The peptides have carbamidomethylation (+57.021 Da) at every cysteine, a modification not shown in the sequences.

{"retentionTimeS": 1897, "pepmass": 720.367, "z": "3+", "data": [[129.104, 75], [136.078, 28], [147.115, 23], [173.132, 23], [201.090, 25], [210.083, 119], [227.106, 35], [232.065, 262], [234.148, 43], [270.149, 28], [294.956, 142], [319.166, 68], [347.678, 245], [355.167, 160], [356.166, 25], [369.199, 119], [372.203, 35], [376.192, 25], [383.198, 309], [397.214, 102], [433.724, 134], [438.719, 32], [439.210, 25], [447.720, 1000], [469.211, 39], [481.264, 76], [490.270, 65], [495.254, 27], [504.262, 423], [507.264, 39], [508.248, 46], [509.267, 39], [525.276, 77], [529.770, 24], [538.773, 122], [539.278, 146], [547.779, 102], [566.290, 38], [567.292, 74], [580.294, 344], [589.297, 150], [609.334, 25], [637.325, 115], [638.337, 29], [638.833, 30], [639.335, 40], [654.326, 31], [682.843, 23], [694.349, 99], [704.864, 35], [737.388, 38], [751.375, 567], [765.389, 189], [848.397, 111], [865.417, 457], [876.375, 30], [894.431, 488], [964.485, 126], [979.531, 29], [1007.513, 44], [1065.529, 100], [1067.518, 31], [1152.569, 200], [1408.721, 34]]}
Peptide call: (carb)-TVKHGAGAEISTVNPEQYSK
Assignment confidence: 0.99
Modifications: carbamylation on the N-terminus
Theoretical neutral mass: 2158.0655 Da
Fragment annotation:
b9^2 447.720
y6 751.375
b9 894.431
y7 865.417
b10^2 504.262
b8^2 383.198
y10 1152.569
b8 765.389
internal PEQ 355.167
b12-H2O^2 589.297
b11-NH3^2 539.278
y8 964.485
b11-H2O^2 538.773
y7-NH3 848.397
y3 397.214
b11^2 547.779
y9 1065.529
y4 525.276
y1-H2O 129.104
y4-NH3 508.248
b10 1007.513
y2 234.148
b13-NH3^2 639.335
y4-H2O 507.264
internal NPEQ 469.211
b14^2 704.864
internal PE 227.106
b14 1408.721
b9-H2O^2 438.719
y5 654.326
b13-H2O^2 638.833
imm Y 136.078
b10-H2O^2 495.254
b9-NH3^2 439.210
y6^2 376.192
internal AE 201.090
y1 147.115

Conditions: In terms of species, the sample is from Homo sapiens. The proteins underwent trypsin digestion. Ions fragmented via HCD.